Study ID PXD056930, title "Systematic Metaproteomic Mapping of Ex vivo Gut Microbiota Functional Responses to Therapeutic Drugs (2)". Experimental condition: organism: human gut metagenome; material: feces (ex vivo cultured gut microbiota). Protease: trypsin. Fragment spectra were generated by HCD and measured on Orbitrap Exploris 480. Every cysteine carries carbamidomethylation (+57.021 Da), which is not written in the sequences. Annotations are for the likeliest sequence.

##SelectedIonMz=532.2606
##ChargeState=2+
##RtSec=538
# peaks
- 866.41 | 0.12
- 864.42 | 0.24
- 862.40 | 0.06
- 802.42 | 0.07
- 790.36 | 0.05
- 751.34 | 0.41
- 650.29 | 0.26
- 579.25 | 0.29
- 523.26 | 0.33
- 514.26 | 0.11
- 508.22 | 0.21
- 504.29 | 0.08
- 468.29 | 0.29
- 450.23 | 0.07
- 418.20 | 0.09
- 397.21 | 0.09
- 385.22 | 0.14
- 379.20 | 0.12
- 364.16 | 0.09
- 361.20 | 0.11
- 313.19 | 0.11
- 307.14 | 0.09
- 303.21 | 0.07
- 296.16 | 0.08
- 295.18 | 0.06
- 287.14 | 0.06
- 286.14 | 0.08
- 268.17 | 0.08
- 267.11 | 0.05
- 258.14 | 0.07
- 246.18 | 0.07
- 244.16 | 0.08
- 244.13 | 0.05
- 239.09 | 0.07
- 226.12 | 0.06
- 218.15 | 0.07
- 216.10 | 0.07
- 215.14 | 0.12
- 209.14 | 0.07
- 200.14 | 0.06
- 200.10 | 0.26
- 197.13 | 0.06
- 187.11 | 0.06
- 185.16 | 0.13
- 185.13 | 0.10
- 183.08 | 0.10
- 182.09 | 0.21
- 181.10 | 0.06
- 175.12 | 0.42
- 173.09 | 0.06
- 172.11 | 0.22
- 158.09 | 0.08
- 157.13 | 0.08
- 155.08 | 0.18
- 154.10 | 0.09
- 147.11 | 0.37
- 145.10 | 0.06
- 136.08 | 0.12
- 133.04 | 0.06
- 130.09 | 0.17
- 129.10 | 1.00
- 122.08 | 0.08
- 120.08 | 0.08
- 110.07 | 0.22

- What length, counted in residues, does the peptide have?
  It contains 11 residues.

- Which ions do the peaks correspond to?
  147.11: y1 | 307.14: y2 | 364.16: y3 | 508.22: y5 | 579.25: y6 | 650.29: y7 | 751.34: y8 | 864.42: y9 | 200.10: b2 | 313.19: b3 | 129.10: y1-H2O | 130.09: y1-NH3 | 182.09: b2-H2O | 183.08: b2-NH3 | 295.18: b3-H2O | 296.16: b3-NH3 | 397.21: b4-NH3 | 172.11: a2 | 523.26: precursor-H2O^2 | 145.10: internal-TA-CO | 155.08: internal-TA-H2O | 157.13: internal-AI-CO | 173.09: internal-TA | 185.13: internal-AI | 197.13: internal-IT-H2O | 215.14: internal-IT | 216.10: internal-AGS | 226.12: internal-TAA-H2O | 244.13: internal-TAA | 133.04: immonium C(cam)

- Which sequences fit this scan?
  QAITAAGSGCK
Estimated confidence: 99%

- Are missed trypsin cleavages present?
  Zero missed sites.

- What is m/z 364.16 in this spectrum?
  m/z 364.16 is assigned as y3, that is, the last 3 residues (GCK), charge 1+.

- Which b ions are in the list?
  b2 and b3.